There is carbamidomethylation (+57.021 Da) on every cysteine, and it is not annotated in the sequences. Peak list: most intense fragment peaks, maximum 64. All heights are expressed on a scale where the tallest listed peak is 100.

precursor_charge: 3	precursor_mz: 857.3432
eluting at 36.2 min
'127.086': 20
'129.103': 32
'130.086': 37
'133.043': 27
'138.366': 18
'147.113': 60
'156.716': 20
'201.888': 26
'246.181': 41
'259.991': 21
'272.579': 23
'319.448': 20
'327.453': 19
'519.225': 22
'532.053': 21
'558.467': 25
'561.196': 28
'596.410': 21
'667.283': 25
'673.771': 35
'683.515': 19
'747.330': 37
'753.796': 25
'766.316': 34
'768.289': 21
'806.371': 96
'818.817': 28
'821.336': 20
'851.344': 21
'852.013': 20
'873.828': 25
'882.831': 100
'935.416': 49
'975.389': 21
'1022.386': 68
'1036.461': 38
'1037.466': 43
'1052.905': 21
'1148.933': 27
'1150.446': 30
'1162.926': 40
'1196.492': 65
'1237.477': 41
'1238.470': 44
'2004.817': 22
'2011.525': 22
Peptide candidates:
1) AMCRIDCDQSHCTEPSSCEVK	very strong, 99%
Mods: only the fixed ones | Formula: C98H160N32O39S5 | Calculated monoisotopic mass: 2569.0124 Da | Precursor mass error: -1.8 ppm | Bonds covered: 10 of 20 | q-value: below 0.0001 | Source protein: NFX1-type zinc finger-containing protein 1-like (LOC113498514, A0A7E5W1E6) | Residues: 1482-1502 | Measured neutral mass: 2569.008 Da | Residues whose order the peaks leave open: A1-D6, C7-D8, P15-E19
What each peak is: 882.831: b(14)++ | 806.371: y(7) | 1022.386: b(8) | 1196.492: y(10) | 147.113: y(1) | 935.416: y(8) | 1238.470: b(10) 13C | 1037.466: y(9) 13C | 1237.477: b(10) | 246.181: y(2) | 1162.926: b(19)++ | 1036.461: y(9) | 130.086: y(1)-NH3 | 747.330: b(6) | 766.316: y(13)-NH3++ | 129.103: y(1)-H2O | 1150.446: b(9) | 561.196: int PSSCE | 133.043: immonium C(cam) | 667.283: y(11)++ | 873.828: b(14)-H2O++ | 851.344: p-H2O+++

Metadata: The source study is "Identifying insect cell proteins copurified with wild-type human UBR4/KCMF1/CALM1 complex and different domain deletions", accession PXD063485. Sample from Trichoplusia ni. Sample conditions: strain: High Five cells; material: purified recombinant human UBR4/KCMF1/CALM1 complex with copurified insect proteins; extract: HisTrap affinity and size-exclusion purification. Enzyme: trypsin. The instrument was Orbitrap Exploris 480, and the fragmentation method was HCD.